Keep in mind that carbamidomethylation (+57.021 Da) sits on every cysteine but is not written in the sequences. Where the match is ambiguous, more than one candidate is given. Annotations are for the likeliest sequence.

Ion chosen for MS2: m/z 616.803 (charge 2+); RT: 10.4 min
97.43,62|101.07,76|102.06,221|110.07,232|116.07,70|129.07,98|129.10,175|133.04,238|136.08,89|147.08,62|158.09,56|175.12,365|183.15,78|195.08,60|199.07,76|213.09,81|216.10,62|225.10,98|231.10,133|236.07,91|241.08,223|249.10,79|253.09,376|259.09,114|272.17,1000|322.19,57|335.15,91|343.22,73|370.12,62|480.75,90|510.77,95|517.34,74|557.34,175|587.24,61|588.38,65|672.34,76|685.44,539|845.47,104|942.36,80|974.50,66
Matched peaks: 102.06: a1, 129.10: y1-H2O, 133.04: imm. C(cam), 231.10: a2, 241.08: b2-H2O, 259.09: b2, 343.22: y6++, 370.12: b3-H2O, 517.34: y4, 588.38: y5, 685.44: y6, 845.47: y7, 974.50: y8
Candidates, best first:
- EEECPATLRK - 99%
Modifications: only the fixed ones | Chemical formula: C50H85N15O19S | Calculated mass: 1231.5867 Da | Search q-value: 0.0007 | Protein match: Zinc-alpha-2-glycoprotein (AZGP1, P25311) | Location: 183-192 | Taxon: Homo sapiens | Observed mass: 1231.591 Da | Specificity: one end was not made by the enzyme | Stretches of unproven order: T7-K10

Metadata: Source organism: Homo sapiens. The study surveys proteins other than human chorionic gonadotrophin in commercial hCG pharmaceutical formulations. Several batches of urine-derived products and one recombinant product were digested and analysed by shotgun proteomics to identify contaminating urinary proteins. Formulations dissolved in 50 mM TEAB, reduced with DTT, alkylated with iodoacetamide, trypsin-digested overnight; LC-MS/MS on a Q Exactive. Proteolysis: trypsin. Which instrument and fragmentation? Q Exactive and HCD.